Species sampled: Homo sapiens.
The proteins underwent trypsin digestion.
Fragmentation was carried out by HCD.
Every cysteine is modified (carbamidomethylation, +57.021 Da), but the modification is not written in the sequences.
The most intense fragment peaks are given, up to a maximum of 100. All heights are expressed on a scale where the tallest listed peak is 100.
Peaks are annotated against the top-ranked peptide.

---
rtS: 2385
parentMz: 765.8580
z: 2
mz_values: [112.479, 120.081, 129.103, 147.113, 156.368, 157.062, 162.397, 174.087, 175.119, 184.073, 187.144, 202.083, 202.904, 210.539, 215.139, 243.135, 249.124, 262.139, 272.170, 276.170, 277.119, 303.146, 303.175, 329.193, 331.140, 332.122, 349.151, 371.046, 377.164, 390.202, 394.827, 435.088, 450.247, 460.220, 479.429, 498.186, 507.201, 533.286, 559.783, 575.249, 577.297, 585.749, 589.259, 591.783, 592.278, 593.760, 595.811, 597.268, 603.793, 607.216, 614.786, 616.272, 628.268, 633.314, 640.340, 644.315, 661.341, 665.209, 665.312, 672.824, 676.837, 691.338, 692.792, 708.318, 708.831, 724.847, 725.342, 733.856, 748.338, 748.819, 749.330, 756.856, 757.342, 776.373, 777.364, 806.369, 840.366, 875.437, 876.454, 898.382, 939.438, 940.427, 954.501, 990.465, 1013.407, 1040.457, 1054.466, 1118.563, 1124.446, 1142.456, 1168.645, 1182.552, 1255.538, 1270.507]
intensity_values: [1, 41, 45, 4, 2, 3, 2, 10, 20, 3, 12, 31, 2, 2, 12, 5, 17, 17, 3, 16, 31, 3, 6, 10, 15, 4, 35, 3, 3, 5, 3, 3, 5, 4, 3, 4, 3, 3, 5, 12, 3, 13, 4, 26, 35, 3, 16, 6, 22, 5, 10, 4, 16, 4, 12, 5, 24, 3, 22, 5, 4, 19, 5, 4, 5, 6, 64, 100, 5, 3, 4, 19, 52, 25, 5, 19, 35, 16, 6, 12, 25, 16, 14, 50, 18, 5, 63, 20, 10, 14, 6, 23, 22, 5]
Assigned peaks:
175.119 → y1 +R
303.175 → y2 +Q
450.247 → y3 +F
725.342 → y5 +QM[+15.9949]
840.366 → y6 +D
939.438 → y7 +V
1054.466 → y8 +D
1182.552 → y9 +K
591.783 → y9^2
665.312 → y10^2 +F
708.831 → y11^2 +S
202.083 → b2 +NS
349.151 → b3 +F
592.278 → b5 +KD
691.338 → b6 +V
806.369 → b7 +D
533.286 → y4-CH4SO
661.341 → y5-CH4SO
708.318 → y5-NH3
776.373 → y6-CH4SO
875.437 → y7-CH4SO
990.465 → y8-CH4SO
1118.563 → y9-CH4SO
559.783 → y9-CH4SO^2
633.314 → y10-CH4SO^2
676.837 → y11-CH4SO^2
184.073 → b2-H2O
331.140 → b3-H2O
332.122 → b3-NH3
460.220 → b4-NH3
575.249 → b5-NH3
174.087 → a2
733.856 → p-CH4SO^2
756.856 → p-H2O^2
757.342 → p-NH3^2
276.170 → int. FK
120.081 → Imm-F
What it could be:
1) NSFKDVDQM[+15.9949]FQR [0.99]
Monoisotopic mass: 1529.6933 Da; Cleavages seen: 10 of 11; Taxon: Homo sapiens; Residues whose order the peaks leave open: Q8-M9